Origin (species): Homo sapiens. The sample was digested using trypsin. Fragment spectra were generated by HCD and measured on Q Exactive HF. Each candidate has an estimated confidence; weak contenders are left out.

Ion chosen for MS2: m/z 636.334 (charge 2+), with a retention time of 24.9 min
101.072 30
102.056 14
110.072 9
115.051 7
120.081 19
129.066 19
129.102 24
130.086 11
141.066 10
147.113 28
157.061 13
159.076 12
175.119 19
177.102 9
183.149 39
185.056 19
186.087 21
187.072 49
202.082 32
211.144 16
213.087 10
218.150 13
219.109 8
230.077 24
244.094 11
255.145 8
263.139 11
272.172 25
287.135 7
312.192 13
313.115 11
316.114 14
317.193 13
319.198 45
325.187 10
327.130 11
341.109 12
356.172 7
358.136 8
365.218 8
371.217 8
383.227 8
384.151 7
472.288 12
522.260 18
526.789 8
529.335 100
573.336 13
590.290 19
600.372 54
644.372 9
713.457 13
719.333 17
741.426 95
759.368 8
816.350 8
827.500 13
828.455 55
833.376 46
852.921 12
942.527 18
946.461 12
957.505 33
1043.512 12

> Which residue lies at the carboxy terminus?
K, that is, lysine.

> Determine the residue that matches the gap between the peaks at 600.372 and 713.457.
The difference is 113.085, which corresponds to leucine or isoleucine (L/I), residue mass 113.084.

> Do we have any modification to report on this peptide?
The answer is no.

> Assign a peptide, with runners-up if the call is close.
SNQDNLAPITAK
How sure: near certain, 99%

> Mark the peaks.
{"147.113": "y_1", "218.150": "y_2", "319.198": "y_3", "529.335": "y_5", "600.372": "y_6", "713.457": "y_7", "827.500": "y_8", "942.527": "y_9", "202.082": "b_2", "129.102": "y_1-H2O", "130.086": "y_1-NH3", "526.789": "y_10-H2O 2+", "185.056": "b_2-NH3", "313.115": "b_3-NH3", "312.192": "int(PIT)", "358.136": "int(NQD)", "383.227": "int(APIT)", "101.072": "imm. Q"}

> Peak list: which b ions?
b2.

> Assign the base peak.
That's y_5 at m/z 529.335, in other words the last 5 residues (PITAK), charge 1+.